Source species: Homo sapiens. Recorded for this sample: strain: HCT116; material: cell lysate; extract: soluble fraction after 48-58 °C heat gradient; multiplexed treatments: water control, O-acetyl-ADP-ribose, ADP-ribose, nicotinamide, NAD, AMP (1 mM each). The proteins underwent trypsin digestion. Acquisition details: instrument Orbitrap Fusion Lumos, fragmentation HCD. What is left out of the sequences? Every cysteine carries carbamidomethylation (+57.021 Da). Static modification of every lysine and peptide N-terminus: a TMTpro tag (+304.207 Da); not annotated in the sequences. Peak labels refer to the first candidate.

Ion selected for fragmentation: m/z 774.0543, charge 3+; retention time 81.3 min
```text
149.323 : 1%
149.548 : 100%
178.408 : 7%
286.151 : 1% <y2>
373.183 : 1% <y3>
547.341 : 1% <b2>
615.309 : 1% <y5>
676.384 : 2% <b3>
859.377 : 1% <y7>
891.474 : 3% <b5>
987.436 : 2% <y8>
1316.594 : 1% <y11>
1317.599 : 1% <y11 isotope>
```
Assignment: ELESQISELQEDLESE[Dehydrated]R
Est. probability: 0.30
Alternatives: ELESQISELQEDLES[Dehydrated]ER [0.05]